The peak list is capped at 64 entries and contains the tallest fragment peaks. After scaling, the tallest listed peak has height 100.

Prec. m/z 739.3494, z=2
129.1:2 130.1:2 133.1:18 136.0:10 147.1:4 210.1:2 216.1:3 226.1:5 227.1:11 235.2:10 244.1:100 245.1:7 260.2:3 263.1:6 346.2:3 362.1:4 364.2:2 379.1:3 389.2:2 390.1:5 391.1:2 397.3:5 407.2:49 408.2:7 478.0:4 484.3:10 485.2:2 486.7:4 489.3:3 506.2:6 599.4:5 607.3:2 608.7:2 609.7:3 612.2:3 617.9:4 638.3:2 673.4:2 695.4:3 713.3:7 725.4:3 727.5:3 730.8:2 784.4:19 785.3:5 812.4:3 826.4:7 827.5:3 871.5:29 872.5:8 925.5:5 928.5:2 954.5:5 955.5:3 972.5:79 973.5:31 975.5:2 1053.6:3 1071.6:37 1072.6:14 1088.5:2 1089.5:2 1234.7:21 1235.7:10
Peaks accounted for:
| m/z | ion |
|---|---|
| 129.1 | y1-H2O |
| 136.0 | imm Y |
| 147.1 | y1 |
| 216.1 | a2 |
| 226.1 | b2-H2O |
| 227.1 | b2-NH3 |
| 244.1 | b2 |
| 260.2 | y2 |
| 364.2 | y6++ |
| 379.1 | a3 |
| 389.2 | b3-H2O |
| 390.1 | b3-NH3 |
| 391.1 | b3-NH3 isotope |
| 397.3 | y3 |
| 407.2 | b3 |
| 408.2 | b3 isotope |
| 484.3 | y4 |
| 485.2 | y4 isotope |
| 489.3 | b4-NH3 |
| 506.2 | b4 |
| 599.4 | y5 |
| 607.3 | b5 |
| 617.9 | y11++ |
| 727.5 | y6 |
| 784.4 | y7 |
| 785.3 | y7 isotope |
| 871.5 | y8 |
| 872.5 | y8 isotope |
| 954.5 | y9-H2O |
| 972.5 | y9 |
| 973.5 | y9 isotope |
| 1071.6 | y10 |
| 1072.6 | y10 isotope |
| 1234.7 | y11 |
| 1235.7 | y11 isotope |
Match: DQYVTSGQDSHIK
Confidence: 0.99
Other possibilities: nothing close
Molecular formula: C62H96N18O24
Theoretical neutral mass: 1476.6845 Da
Precursor mass error: -0.2 ppm
Share of listed intensity explained: 81%
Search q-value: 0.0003
Protein: Glucanase (cel9P, Q0PRM9)
Protein's organism: Ruminiclostridium cellulolyticum

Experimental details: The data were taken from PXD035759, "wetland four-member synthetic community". Conditions of this sample: organism: Ruminiclostridium cellulolyticum + Desulfovibrio vulgaris + Methanospirillum hungatei + Methanosaeta concilii; strain: H10 + Hildenborough + JF-1 + GP6; material: cells (quad-culture cell pellet); medium: modified VM medium with 10 g/L cellulose. Proteolysis was carried out with trypsin. Instrument and fragmentation method: LTQ Orbitrap Elite, HCD. Low-resolution MS/MS; allow 0.5 m/z on fragment masses.